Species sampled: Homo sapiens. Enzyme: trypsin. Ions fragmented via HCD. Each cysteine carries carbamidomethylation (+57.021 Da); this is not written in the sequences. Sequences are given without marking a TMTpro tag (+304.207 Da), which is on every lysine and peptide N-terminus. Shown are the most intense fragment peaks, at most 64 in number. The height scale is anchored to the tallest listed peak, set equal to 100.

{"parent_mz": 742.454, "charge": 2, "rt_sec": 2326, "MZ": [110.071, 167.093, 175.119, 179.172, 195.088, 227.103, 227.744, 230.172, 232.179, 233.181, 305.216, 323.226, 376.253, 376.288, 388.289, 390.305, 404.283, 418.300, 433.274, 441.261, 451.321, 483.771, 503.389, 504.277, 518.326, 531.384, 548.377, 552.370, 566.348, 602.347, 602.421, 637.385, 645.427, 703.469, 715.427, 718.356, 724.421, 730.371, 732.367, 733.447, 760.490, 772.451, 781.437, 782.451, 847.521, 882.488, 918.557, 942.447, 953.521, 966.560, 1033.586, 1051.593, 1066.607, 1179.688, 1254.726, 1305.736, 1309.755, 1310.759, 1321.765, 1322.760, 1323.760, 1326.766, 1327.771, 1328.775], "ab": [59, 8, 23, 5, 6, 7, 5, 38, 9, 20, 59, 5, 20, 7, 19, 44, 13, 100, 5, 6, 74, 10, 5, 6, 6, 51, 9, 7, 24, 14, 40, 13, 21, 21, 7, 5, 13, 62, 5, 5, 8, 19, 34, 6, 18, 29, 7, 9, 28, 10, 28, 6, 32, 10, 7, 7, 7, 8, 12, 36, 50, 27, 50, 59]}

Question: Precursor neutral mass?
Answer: 1482.893 Da, where the mass equals 2 times (m/z − 1.00728).

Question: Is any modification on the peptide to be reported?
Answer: No, none to report.

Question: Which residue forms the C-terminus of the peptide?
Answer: Lysine, K.

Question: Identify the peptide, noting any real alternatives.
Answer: ILATGSADK
Confidence: 0.99

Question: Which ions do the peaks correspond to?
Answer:
451.321  y1
566.348  y2
637.385  y3
724.421  y4
781.437  y5
882.488  y6
953.521  y7
1066.607  y8
418.300  b1
531.384  b2
602.421  b3
703.469  b4
760.490  b5
847.521  b6
918.557  b7
1033.586  b8
390.305  a1
503.389  a2
733.447  precursor-H2O++
305.216  whole tag